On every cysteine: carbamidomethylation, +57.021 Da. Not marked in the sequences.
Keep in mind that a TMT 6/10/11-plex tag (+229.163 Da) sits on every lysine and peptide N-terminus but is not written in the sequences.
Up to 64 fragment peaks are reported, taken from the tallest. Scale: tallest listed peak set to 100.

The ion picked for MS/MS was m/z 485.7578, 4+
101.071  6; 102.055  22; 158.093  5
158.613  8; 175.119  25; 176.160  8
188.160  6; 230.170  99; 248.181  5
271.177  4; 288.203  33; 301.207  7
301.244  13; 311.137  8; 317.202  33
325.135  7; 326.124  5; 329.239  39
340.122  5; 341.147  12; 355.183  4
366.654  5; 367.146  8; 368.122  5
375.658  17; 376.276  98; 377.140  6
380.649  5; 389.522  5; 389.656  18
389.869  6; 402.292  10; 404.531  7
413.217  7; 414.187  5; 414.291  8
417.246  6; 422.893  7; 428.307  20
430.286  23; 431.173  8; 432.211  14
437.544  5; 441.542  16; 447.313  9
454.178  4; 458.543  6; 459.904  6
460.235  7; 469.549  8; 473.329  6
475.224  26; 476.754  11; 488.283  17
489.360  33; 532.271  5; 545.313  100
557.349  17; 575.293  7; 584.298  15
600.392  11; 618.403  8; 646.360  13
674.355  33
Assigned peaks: Q immonium (101.071), E immonium (102.055), whole tag (230.170), b1 (317.202), y1 (376.276), a2 (402.292), b2 (430.286), y6++ (476.754), y2 (489.360), y7-NH3++ (532.271), b3 (545.313), y8-H2O++ (575.293), y8++ (584.298), a4 (646.360), b4 (674.355)
Putative IDs:
* SLDEVSQPAQELK with a calcium ion in place of two protons (+37.947 Da) (unlocalised) (0.90)
Observed mass: 1939.002 Da

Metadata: organism=Mus musculus. Experimental condition: strain: C57BL/6 background; material: tibialis anterior muscle; health: mixed: healthy and Duchenne muscular dystrophy models; time: 80 weeks of age; multiplexed genotypes: wild type, mdx, mdx52 (3 mice each); fraction: IEF fraction 24. Protease: trypsin. Mass spectrometer: Q Exactive. Fragmentation method: HCD.